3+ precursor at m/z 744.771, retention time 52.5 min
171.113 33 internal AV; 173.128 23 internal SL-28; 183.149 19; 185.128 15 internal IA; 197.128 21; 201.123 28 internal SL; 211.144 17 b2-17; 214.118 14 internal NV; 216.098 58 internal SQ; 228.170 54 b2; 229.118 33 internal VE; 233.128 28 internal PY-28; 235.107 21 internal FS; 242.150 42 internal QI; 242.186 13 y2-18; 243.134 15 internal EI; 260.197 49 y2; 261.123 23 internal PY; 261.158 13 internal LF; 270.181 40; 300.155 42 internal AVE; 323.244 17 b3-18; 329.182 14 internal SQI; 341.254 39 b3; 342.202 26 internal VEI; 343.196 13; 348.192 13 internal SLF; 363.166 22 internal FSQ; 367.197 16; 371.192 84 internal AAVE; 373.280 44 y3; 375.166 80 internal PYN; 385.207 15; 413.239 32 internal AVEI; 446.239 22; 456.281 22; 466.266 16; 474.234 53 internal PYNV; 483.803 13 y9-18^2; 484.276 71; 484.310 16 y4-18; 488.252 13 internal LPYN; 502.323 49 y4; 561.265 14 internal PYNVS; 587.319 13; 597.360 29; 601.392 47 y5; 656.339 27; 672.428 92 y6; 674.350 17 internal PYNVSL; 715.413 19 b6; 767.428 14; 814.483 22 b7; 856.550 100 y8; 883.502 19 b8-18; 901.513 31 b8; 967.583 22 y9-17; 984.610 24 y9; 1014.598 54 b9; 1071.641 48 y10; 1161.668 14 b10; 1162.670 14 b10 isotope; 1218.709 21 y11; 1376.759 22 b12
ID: VKLPYNVSLFSQIAAVEILK
Confidence in the match: confident
Not ruled out: n/a
Elemental formula: C106H174N24O28
Theoretical neutral mass: 2231.2929 Da
Share of listed intensity explained: 83%
Backbone bonds with an ion: 14 of 19
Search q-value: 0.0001
Measured neutral mass: 2231.291 Da

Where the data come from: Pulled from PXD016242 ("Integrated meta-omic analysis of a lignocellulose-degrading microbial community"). Sample details: organism: SEM1b microbial consortium (Ruminiclostridium thermocellum, Coprothermobacter proteolyticus, Methanothermobacter thermautotrophicus and others); material: cells from culture; medium: spruce cellulose medium; time: 13 h. The digesting enzyme was trypsin. MS2 spectra: HCD, acquired on Q Exactive.